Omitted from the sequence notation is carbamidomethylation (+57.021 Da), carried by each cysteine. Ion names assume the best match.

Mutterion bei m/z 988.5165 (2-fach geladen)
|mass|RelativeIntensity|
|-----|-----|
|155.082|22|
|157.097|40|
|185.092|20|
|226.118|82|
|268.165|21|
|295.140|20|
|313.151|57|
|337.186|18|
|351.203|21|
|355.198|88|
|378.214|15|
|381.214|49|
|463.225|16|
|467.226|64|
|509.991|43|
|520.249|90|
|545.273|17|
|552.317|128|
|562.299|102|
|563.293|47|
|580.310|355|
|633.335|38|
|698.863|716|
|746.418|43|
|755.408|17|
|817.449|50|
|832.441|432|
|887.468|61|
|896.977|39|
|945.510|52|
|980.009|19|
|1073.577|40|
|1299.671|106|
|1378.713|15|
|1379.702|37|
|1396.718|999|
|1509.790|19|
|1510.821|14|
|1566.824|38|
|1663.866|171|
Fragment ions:
internal-PG 155.082
a2 157.097
b2 185.092
internal-PQ 226.118
internal-PGL 268.165
b3-H2O 295.140
b3 313.151
y5 463.225
b5 467.226
y6 520.249
a6 552.317
b6-H2O 562.299
b6 580.310
y7 633.335
y14 2+ 698.863
y8 746.418
y15 2+ 755.408
y9 817.449
y17 2+ 832.441
y18-H2O 2+ 887.468
y10 945.510
precursor-NH3 2+ 980.009
y11 1073.577
y13 1299.671
y14-H2O 1378.713
y14-NH3 1379.702
y14 1396.718
y15 1509.790
y16 1566.824
y17 1663.866
Candidate: SPQPGLPPEQQALLGSGGSR
Match confidence: 99%
Mods: none
Theoretical neutral mass: 1975.0123 Da
Matched intensity: 92%
Backbone bonds with an ion: 13 of 19
Residues the ladder does not order: S1-P2, P8-E9, S16-R20

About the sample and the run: Species of origin: Homo sapiens. Method used for fragmentation: HCD.